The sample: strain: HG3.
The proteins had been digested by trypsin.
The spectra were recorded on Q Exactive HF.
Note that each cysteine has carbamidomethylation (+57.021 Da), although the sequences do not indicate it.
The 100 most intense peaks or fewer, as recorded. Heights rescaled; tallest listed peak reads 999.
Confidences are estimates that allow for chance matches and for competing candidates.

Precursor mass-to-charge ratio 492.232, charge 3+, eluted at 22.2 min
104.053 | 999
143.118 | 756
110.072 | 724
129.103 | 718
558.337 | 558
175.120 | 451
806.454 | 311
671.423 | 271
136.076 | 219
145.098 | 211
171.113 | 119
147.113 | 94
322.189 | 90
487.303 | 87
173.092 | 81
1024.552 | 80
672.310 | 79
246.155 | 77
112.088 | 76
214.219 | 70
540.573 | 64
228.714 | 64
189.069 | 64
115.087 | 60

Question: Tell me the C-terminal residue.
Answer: Arginine, R.

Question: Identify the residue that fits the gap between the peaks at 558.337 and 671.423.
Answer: Between the peaks lies a gap of 113.086, matching leucine or isoleucine (L/I), for which the residue mass is 113.084.

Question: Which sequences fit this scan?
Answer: MGDM[Oxidation]SEHIAQLAR (prob. 85%); or M[Oxidation]GDMSEHIAQLAR (prob. 10%)

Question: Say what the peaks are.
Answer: 175.12 y1, 246.16 y2, 487.30 y4, 558.34 y5, 671.42 y6, 1024.55 y9, 672.31 y12²⁺, 189.07 b2, 322.19 int(HIA), 104.05 M immonium, 110.07 H immonium, 112.09 R-NH3 immonium

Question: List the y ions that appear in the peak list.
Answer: y1, y2, y4, y5, y6, y9 and y12.

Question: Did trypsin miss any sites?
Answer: No.

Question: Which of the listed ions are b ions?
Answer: b2.

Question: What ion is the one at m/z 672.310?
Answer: m/z 672.310: y12²⁺, the last 12 residues (GDMSEHIAQLAR), charge 2+.